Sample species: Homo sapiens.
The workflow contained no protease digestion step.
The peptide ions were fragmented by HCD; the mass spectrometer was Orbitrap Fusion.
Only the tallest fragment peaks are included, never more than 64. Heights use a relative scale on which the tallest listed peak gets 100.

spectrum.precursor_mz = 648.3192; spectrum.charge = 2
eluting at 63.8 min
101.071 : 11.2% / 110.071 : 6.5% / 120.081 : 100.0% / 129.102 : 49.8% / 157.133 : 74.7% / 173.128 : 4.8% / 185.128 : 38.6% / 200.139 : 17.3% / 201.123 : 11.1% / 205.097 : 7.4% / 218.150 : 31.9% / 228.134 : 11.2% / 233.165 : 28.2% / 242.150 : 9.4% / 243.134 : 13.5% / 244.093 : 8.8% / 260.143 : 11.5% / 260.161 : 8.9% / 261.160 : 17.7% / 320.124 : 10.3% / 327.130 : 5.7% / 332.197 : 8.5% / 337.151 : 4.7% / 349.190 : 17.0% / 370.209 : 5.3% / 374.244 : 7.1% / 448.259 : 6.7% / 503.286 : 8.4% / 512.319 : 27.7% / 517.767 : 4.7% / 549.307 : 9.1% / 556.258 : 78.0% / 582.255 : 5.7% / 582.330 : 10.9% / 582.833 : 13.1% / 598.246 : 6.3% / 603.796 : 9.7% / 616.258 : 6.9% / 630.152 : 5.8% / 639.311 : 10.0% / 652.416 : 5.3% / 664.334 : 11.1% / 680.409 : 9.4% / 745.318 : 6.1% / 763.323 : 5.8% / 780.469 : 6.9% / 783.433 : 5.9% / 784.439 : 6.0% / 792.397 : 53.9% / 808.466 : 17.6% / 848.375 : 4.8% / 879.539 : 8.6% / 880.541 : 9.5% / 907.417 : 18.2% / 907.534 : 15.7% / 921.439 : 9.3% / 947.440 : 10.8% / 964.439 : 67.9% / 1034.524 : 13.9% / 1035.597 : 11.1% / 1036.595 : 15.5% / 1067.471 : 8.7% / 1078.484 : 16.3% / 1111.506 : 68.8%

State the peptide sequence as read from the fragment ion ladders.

The neutral mass is 1294.624 Da for the 2+ precursor at m/z 648.3192.

The y-ion series, read from the C-terminus, with a start of 19.018 (water plus a proton):
y2 218.150: +199.132 = a gap, perhaps A + K
y3 349.190: +131.040 = M
y4 448.259: +99.069 = V
y5 549.307: +101.048 = T
y6 664.334: +115.027 = D
y7 792.397: +128.063 = Q
y8 907.417: +115.020 = D
y9 964.439: +57.022 = G
y10 1111.506: +147.067 = F
End of the y ladder to MH+: 184.13 = a gap, perhaps A + L/I

b series | from N-terminus | start H+ (1.007):
b2 185.128: +184.121 = a gap, perhaps A + L/I
b3 332.197: +147.069 = F
b? 848.375: +516.178 = a gap, left open
b? 947.440: +99.065 = V
b? 1078.484: +131.044 = M
What is left from the last b ion to MH+ less water: 199.14 = a gap, perhaps A + K

These steps get as far as {184.121}FGDQDTVM{199.132}, leaving the gaps open.

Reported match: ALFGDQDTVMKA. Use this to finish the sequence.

184.121 = AL (calculated 184.121)
199.132 = KA (calculated 199.132)
The whole peptide comes to 1294.623 Da, against 1294.624 measured.

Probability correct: 0.99
Peak identities: imm(Q) = 101.071, imm(F) = 120.081, a2 = 157.133, b2 = 185.128, y2-H2O = 200.139, y2-NH3 = 201.123, int. FG = 205.097, y2 = 218.150, int. LF-CO = 233.165, int. DQ = 244.093, int. MK = 260.143, int. LF = 261.160, int. FGD = 320.124, b3 = 332.197, y3 = 349.190, y4 = 448.259, y5 = 549.307, y10 2+ = 556.258, b11 2+ = 603.796, prec-H2O 2+ = 639.311, y6 = 664.334, y7 = 792.397, b8 = 848.375, y8 = 907.417, b9 = 947.440, y9 = 964.439, b10 = 1078.484, y10 = 1111.506
Likely co-fragmented peptide: RLLEPAQVQQL [z=2] - y2 = 260.161, b4 = 512.319, b6 = 680.409, y7 = 783.433, b7 = 808.466, b8 = 907.534, b9 = 1035.597